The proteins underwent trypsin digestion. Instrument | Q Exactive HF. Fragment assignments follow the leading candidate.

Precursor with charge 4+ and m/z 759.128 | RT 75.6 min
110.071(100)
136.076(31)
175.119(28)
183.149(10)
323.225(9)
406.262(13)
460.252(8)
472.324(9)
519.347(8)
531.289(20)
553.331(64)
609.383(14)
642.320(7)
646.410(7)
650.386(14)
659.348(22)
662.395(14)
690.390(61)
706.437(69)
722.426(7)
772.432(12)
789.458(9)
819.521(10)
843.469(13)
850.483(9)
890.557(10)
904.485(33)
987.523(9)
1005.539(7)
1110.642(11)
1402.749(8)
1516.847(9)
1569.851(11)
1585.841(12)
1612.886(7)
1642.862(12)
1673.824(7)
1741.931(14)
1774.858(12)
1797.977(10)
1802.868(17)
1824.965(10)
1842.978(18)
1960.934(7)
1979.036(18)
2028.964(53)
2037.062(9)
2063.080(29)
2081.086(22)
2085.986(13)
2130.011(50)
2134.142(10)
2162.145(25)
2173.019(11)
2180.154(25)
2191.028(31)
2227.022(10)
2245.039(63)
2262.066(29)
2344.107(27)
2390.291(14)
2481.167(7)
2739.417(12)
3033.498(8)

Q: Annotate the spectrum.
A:
* 175.119 = y1
* 460.252 = y4
* 531.289 = y5
* 659.348 = y6
* 772.432 = y7
* 843.469 = y8
* 1673.824 = y14
* 1802.868 = y15
* 2028.964 = y17
* 2130.011 = y18
* 2245.039 = y19
* 2344.107 = y20
* 2481.167 = y21
* 406.262 = b1
* 553.331 = b2
* 690.390 = b3
* 789.458 = b4
* 904.485 = b5
* 1005.539 = b6
* 1774.858 = b12
* 1960.934 = b13
* 2191.028 = b15
* 2262.066 = b16
* 642.320 = y6-NH3
* 2227.022 = y19-H2O
* 987.523 = b6-H2O
* 2173.019 = b15-H2O
* 662.395 = a3
* 3033.498 = p
* 110.071 = immonium H

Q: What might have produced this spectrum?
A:
  (tmtpro)-TFHVDTPEEREEWTEAIQAVADR - almost certain